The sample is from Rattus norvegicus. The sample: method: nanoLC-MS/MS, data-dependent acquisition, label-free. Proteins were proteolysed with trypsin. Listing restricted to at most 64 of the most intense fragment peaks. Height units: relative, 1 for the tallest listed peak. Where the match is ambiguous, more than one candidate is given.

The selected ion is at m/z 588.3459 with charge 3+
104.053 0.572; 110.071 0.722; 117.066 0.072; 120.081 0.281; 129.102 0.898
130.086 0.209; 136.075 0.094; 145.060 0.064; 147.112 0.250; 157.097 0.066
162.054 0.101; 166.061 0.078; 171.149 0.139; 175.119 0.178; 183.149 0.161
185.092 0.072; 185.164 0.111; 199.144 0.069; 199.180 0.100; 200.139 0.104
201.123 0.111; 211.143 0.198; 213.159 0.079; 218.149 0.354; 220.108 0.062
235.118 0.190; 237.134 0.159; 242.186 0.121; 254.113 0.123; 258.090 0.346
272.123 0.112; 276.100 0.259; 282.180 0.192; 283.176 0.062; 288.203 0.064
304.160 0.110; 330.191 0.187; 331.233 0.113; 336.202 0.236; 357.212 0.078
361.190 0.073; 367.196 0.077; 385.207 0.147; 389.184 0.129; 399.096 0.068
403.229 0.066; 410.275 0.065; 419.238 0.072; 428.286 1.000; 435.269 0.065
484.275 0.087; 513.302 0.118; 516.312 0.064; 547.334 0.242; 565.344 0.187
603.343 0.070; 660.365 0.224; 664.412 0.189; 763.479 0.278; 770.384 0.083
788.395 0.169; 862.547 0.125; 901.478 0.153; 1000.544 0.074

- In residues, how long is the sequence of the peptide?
  The peptide has 17 residues.

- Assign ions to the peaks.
  147.112 (y1), 218.149 (y2), 331.233 (y3), 428.286 (y4), 565.344 (y5), 283.176 (y5^2), 664.412 (y6), 763.479 (y7), 862.547 (y8), 145.060 (b2), 276.100 (b3), 389.184 (b4), 788.395 (b8), 901.478 (b9), 1000.544 (b10), 129.102 (y1-H2O), 130.086 (y1-NH3), 200.139 (y2-H2O), 201.123 (y2-NH3), 410.275 (y4-H2O), 258.090 (b3-H2O), 770.384 (b8-H2O), 117.066 (a2), 361.190 (a4), 157.097 (internal-PS-CO), 171.149 (internal-VV-CO), 183.149 (internal-PL-CO), 185.092 (internal-PS), 185.164 (internal-LV-CO), 199.144 (internal-VV), 211.143 (internal-PL), 213.159 (internal-LV), 235.118 (internal-HP), 237.134 (internal-VH), 242.186 (internal-LK), 254.113 (internal-PSS-H2O), 272.123 (internal-PSS), 282.180 (internal-PLA), 336.202 (internal-VVH), 385.207 (internal-PSSL), 419.238 (internal-HPLA), 435.269 (internal-VVVH), 484.275 (internal-PSSLV), 104.053 (imm(M)), 110.071 (imm(H))

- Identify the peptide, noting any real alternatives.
  GSMLKPSSLVVVHPLAK, probability 99%

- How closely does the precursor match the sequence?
  The computed m/z is 588.3464; the error is therefore -0.9 ppm.

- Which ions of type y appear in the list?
  y1, y2, y3, y4, y5, y6, y7 and y8.

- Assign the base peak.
  At m/z 428.286 the ion is y4, which denotes the last 4 residues (PLAK), charge 1+.

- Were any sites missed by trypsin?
  No.